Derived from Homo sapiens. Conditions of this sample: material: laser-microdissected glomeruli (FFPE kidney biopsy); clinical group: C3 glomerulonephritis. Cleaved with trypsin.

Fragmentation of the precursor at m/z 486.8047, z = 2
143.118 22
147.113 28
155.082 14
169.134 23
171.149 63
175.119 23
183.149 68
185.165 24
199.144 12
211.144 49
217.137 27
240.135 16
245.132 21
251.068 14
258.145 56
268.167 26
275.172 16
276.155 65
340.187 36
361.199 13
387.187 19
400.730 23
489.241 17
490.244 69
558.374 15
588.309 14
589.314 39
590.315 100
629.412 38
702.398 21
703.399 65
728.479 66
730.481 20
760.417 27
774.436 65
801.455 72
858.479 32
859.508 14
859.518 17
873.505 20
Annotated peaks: y7+ 728.479 | y6+ 629.412 | a2+ 217.137 | y1+ 175.119 | b2+ 245.132 | y8+ 859.518 | y5+ 558.374
Peptide matches:
* LMVALAK[Methyl]GR (85%)
Elemental formula: C43H81N13O10S; Theoretical neutral mass: 971.5950 Da; Precursor mass error: -0.2 ppm; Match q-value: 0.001